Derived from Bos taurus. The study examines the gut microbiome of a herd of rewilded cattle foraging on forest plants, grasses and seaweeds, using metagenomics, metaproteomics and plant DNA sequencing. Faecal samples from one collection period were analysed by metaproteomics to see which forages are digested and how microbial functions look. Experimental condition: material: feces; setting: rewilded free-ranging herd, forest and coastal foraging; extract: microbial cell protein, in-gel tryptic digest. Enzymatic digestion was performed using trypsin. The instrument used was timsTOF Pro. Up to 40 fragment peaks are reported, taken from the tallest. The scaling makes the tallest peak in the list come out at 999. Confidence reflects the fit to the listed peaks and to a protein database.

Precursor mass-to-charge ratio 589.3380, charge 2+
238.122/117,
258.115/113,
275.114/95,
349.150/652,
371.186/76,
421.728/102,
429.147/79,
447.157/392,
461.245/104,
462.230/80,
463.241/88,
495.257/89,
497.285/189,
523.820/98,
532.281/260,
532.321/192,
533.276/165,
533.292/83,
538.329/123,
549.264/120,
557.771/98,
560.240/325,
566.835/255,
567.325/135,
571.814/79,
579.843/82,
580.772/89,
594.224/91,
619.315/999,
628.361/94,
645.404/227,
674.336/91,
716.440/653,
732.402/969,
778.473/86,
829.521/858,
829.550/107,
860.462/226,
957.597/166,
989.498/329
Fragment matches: y4 = 532.321, y5 +I = 645.404, y6 +A = 716.440, y7 +L = 829.521, y8 +Q = 957.597, b2 +(cam)-YQ = 349.150, b3 +L = 462.230, b4 +A = 533.276
First choice: (cam)-YQLAITQRK
Confidence: very likely
Could also be: none in contention
Mods: carbamidomethylation on the N-terminus | Calculated monoisotopic mass: 1176.6615 Da | Matched intensity: 33% | Bond coverage: 5 of 8 | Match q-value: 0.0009